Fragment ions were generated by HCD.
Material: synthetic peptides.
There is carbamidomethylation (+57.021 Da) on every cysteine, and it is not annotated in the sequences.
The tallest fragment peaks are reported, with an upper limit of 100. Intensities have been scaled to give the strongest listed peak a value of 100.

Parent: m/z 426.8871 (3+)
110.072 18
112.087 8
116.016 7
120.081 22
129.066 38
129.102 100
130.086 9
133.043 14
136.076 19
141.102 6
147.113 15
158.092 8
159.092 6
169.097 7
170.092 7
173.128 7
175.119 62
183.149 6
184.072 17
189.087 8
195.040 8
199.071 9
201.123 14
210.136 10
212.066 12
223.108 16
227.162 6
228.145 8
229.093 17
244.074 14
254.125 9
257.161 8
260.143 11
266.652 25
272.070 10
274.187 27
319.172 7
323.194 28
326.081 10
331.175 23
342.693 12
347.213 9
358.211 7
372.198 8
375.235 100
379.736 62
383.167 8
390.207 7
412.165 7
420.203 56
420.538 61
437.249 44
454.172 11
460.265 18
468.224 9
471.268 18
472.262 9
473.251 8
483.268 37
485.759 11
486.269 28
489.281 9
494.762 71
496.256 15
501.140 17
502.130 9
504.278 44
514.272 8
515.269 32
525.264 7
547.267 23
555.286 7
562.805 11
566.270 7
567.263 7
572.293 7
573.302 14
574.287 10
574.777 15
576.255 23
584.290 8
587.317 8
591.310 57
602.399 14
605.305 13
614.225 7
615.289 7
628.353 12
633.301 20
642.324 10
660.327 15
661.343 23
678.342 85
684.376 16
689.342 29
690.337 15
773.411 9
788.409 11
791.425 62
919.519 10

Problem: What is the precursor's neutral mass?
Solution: From (m/z − 1.00728) × 3 we get 1277.639 Da.

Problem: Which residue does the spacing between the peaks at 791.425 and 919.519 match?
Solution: A gap of 128.094 fits lysine (K), residue mass 128.095.

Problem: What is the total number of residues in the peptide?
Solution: Residues: 11.

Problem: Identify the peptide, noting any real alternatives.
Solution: NNMKISSETVR, probability 99%

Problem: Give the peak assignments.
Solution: immonium R-NH3 (112.09), y1-NH3 (158.09), y1 (175.12), b2-NH3 (212.07), b2 (229.09), y2-NH3 (257.16), y2 (274.19), y3-NH3 (358.21), y3 (375.24), y8²⁺ (460.27), y4-H2O (486.27), y4 (504.28), y5-H2O (573.30), y5-NH3 (574.29), b5-NH3 (584.29), y5 (591.31), y6-H2O (660.33), y6 (678.34), y7-H2O (773.41), y7 (791.43), y8 (919.52)